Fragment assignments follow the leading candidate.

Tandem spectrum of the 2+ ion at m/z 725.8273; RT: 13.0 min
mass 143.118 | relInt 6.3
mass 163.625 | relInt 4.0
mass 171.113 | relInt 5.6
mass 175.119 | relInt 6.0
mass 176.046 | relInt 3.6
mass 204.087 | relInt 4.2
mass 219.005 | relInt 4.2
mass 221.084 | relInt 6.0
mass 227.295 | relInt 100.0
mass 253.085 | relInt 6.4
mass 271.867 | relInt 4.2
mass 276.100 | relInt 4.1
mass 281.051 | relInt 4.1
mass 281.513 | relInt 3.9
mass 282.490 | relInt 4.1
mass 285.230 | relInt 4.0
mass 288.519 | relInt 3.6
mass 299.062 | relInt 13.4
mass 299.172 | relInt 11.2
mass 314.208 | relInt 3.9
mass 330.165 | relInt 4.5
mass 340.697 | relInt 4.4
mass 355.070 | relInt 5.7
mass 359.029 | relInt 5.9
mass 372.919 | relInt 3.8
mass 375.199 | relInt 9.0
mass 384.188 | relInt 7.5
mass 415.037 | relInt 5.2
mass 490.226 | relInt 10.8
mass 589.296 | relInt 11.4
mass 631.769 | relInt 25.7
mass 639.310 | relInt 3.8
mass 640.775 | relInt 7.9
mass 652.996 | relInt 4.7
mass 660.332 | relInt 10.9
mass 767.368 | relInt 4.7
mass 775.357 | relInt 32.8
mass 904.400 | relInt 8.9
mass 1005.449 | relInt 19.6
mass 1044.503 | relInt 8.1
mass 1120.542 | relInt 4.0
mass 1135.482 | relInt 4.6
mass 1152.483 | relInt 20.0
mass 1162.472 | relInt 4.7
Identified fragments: a2 143.118; b2 171.113; y1 175.119; int QM(+15.99) 276.100; b3 299.172; y3 375.199; y4 490.226; y5 589.296; y11-H2O 2+ 631.769; y11 2+ 640.775; y6 660.332; y7 775.357; y8 904.400; y9 1005.449; y10 1152.483
Best match: VAQM(+15.99)TEDAVDAER, probability 0.99
Elemental formula: C57H95N17O25S; Precursor error: -0.4 ppm; Bonds covered: 10 of 12; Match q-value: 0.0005

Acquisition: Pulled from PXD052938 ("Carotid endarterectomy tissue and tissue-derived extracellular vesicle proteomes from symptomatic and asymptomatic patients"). Organism: Homo sapiens. Tissue was pulverised and extracted in RIPA buffer. EVs were isolated by collagenase digestion, size exclusion chromatography and density gradient ultracentrifugation. Digestion used the PreOmics iST kit (Lys-C/trypsin). Label-free LC-MS/MS was run on an Orbitrap Exploris 480. The peptides come from proteins digested with trypsin. How were the spectra acquired? On Orbitrap Exploris 480, using HCD.